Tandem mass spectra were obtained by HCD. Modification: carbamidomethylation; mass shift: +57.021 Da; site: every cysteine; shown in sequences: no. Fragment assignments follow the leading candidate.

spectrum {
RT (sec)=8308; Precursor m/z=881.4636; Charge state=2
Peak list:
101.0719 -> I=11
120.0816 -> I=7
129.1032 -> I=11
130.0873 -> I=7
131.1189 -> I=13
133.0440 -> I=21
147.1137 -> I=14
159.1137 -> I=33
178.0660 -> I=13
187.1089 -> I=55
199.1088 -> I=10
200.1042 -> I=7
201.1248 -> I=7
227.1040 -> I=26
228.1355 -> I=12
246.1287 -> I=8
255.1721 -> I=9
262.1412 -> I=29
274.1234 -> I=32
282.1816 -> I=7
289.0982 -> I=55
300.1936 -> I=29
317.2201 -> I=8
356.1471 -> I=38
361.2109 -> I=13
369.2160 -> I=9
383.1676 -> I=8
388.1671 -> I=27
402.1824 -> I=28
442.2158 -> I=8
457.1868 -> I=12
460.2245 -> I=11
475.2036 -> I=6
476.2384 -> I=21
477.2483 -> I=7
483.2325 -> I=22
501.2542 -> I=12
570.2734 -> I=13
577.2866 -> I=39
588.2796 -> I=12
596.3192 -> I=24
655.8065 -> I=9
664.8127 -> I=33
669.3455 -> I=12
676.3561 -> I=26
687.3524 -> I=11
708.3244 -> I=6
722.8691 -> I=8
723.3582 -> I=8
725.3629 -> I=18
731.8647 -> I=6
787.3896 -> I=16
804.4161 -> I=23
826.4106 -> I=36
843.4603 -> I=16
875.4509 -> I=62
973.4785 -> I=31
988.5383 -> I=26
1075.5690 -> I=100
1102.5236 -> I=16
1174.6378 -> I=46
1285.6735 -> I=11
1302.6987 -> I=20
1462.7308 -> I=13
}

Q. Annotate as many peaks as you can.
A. y1 147.1137, y2 262.1412, y3 361.2109, y4 476.2384, y5 577.2866, y6 676.3561, y7 804.4161, y8 875.4509, y9 988.5383, y10 1075.5690, y11 1174.6378, y12 1302.6987, y13 1462.7308, y13^2+ 731.8647, b2 187.1089, b3 300.1936, b4 460.2245, b5 588.2796, b6 687.3524, y1-H2O 129.1032, y1-NH3 130.0873, y7-NH3 787.3896, y12-NH3 1285.6735, y13-H2O^2+ 722.8691, y13-NH3^2+ 723.3582, b3-H2O 282.1816, b4-H2O 442.2158, b5-H2O 570.2734, b6-H2O 669.3455, a2 159.1137, internal-AQ 200.1042, internal-SL 201.1248, internal-QV 228.1355, internal-IC-CO 246.1287, internal-IC 274.1234, internal-CQ 289.0982, internal-CQV 388.1671, internal-ICQ 402.1824, internal-CQVS 475.2036, internal-VICQ 501.2542, imm. Q 101.0719, imm. C(cam) 133.0440

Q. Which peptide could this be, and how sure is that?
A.
1. SVICQVSLAQVTDVDK - almost certain, 99%